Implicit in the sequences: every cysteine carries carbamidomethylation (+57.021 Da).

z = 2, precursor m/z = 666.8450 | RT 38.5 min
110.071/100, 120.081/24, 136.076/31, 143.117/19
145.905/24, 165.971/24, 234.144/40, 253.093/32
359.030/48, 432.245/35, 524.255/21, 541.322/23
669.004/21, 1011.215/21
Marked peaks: 234.144 y2, 432.245 y4, 253.093 b2, 524.255 b5, 110.071 imm. H, 136.076 imm. Y
Plausible peptides:
  HDGLTIYTPTSK, favoured, 75%

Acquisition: The biological material was derived from Bacillus amyloliquefaciens. Recorded for this sample: strain: Ba168 (CGMCC 6462); material: culture supernatant proteins; medium: inorganic nitrogen medium (glucose, ammonium sulfate); time: 72 h; extract: ammonium sulfate precipitate, tryptic digest. Proteins were subjected to digestion with trypsin. Run on Q Exactive.